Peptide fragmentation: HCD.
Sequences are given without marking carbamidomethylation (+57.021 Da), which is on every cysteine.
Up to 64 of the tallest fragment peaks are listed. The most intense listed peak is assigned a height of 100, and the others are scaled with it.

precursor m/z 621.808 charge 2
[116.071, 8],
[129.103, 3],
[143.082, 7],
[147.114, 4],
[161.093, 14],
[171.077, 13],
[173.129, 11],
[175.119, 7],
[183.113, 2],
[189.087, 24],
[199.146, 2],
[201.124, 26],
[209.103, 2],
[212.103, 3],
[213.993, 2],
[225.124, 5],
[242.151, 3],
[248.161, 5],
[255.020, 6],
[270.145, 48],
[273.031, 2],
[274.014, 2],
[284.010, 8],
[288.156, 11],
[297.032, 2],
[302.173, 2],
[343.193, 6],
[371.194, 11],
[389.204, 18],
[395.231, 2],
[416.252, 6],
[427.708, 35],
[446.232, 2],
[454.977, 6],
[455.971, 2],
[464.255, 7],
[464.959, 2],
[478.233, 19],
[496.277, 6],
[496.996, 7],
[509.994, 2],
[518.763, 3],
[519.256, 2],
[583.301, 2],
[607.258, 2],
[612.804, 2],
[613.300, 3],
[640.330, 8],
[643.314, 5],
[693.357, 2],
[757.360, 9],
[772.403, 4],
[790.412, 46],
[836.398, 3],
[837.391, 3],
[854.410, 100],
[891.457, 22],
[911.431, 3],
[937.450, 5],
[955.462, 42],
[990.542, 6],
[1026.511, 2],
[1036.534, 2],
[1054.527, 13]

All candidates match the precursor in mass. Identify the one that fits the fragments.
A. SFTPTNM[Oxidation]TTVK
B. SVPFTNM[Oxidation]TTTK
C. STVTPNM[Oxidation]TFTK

Best fit: C

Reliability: almost certain, 99%
Fragment assignments:
  129.103 y1-H2O
  147.114 y1
  161.093 a2
  171.077 b2-H2O
  173.129 int(TV-CO)
  183.113 int(TV-H2O)
  189.087 b2
  201.124 int(TV)
  212.103 int(PN)
  248.161 y2
  270.145 b3-H2O
  288.156 b3
  302.173 int(TVT)
  371.194 b4-H2O
  389.204 b4
  395.231 y3
  427.708 y7++
  446.232 y8-CH4SO++
  478.233 y8++
  496.277 y4
  518.763 y9-H2O++
  519.256 y9-NH3++
  607.258 int(PNM[Oxidation]TF)
  612.804 p-H2O++
  613.300 p-H2O++ M+1
  643.314 y5
  693.357 y6-CH4SO
  757.360 y6
  790.412 y7-CH4SO
  836.398 y7-H2O
  837.391 y7-NH3
  854.410 y7
  891.457 y8-CH4SO
  937.450 y8-H2O
  955.462 y8
  1054.527 y9